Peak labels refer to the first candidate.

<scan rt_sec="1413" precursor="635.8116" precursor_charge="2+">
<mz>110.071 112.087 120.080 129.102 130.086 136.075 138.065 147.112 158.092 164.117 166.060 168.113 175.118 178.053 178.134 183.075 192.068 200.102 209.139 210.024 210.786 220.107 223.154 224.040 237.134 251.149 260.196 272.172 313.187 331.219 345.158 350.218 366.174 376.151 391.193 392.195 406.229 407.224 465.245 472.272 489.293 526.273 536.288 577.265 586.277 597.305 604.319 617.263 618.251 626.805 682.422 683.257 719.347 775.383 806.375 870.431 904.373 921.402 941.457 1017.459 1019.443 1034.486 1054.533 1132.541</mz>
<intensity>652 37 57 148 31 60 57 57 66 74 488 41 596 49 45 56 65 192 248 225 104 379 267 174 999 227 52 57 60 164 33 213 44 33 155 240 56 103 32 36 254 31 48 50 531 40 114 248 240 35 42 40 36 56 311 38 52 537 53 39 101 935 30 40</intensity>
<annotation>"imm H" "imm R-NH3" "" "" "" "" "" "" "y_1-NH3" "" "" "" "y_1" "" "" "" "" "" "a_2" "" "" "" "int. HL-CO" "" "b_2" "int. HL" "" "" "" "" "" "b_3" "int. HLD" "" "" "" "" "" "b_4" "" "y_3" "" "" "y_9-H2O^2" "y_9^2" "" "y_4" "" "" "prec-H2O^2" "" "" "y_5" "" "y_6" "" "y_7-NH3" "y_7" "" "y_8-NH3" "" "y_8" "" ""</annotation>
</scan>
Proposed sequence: VHLDSDDWKR
Confidence: confident
Modifications: none
Calculated mass: 1269.6102 Da
Error: -1.2 ppm
Backbone bonds with an ion: 8 of 9
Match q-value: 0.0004
Neutral mass: 1269.609 Da
Order not shown by the fragments: W8-K9

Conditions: Proteins were cut into peptides with trypsin. Note that the instrument was Q Exactive HF.